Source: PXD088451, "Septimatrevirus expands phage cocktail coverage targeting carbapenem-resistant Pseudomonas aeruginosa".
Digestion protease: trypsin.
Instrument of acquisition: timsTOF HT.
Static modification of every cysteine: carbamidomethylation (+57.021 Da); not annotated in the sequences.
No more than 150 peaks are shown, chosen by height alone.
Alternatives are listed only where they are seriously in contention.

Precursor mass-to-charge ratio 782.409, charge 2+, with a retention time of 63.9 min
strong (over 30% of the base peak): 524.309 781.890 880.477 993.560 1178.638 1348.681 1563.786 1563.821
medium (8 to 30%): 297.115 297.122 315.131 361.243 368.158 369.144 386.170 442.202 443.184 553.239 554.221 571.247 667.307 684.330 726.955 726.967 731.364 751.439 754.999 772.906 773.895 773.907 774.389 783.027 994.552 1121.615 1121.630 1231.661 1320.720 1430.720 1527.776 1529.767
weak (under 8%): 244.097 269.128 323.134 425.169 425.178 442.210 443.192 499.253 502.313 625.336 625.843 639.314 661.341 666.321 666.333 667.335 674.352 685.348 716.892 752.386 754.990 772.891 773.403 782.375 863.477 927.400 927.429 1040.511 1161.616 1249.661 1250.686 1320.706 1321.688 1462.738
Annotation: 880.477 (y7), 993.560 (y8), 524.309 (y4), 1178.638 (y10), 315.131 (b3), 1320.720 (y12), 751.439 (y6), 361.243 (y3), 297.122 (b3-H2O), 571.247 (b6), 1121.615 (y9), 684.330 (b7), 667.307 (b7-NH3), 368.158 (b4-H2O), 553.239 (b6-H2O), 774.389 (p-NH3^2 iso1), 773.895 (p-NH3^2), 554.221 (b6-NH3), 1231.661 (y11-H2O), 386.170 (b4), 369.144 (b4-NH3), 625.336 (y11^2), 1249.661 (y11), 425.178 (b5-H2O), 244.097 (b2), 625.843 (y11^2 iso1), 1161.616 (y10-NH3), 443.192 (b5), 666.321 (b7-H2O), 1040.511 (b10), 927.429 (b9)
Interpretation: ENAAGQIENIYTLK (confident)
Modified residues: none
Bonds covered: 10 of 13
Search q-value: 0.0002
Precursor neutral mass: 1562.803 Da